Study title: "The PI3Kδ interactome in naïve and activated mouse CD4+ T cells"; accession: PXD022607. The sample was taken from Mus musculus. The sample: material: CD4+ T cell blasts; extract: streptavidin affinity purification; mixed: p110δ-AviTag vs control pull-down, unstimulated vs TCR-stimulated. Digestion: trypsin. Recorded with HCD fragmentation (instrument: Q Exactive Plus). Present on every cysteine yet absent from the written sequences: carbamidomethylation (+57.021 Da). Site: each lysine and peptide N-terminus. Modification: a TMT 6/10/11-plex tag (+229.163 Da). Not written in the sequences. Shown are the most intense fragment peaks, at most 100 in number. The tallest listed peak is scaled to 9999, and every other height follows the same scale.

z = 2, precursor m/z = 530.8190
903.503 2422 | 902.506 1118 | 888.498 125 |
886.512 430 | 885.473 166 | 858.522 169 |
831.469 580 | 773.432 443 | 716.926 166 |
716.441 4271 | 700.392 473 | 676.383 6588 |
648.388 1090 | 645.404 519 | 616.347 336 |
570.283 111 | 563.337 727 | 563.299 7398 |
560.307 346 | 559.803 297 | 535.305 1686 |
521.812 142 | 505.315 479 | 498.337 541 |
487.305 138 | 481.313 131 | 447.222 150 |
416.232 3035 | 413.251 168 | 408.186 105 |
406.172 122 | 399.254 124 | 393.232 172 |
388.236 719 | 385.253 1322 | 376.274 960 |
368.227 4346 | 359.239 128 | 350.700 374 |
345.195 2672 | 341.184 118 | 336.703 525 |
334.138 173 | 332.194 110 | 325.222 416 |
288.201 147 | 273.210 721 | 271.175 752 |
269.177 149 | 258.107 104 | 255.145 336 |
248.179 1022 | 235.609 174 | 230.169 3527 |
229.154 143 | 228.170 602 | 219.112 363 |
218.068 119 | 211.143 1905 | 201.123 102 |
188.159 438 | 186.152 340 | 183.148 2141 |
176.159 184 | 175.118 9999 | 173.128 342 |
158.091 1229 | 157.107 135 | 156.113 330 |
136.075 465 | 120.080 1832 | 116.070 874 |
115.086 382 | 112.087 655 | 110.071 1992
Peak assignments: {"175.118": "y1", "563.299": "b3", "676.383": "b4", "368.227": "y3-NH3", "716.441": "y6", "230.169": "cleaved tag", "416.232": "b2", "345.195": "b1", "183.148": "internal LP-CO", "211.143": "internal LP", "120.080": "imm(F)", "535.305": "a3", "385.253": "y3", "158.091": "y1-NH3", "648.388": "a4", "271.175": "y2-NH3", "388.236": "a2", "112.087": "imm(R-NH3)", "498.337": "y4", "645.404": "y5", "773.432": "b5", "886.512": "b6", "219.112": "internal AF", "858.522": "a6", "288.201": "y2", "521.812": "prec-H2O 2+", "157.107": "y1-H2O", "481.313": "y4-NH3", "332.194": "internal AFL"}
Interpretation: DAFLPLR (99%)
Monoisotopic mass: 1059.6280 Da
Bond coverage: 6 of 6
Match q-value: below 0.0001
Species: Mus musculus
Neutral mass: 1059.623 Da
Order not shown by the fragments: none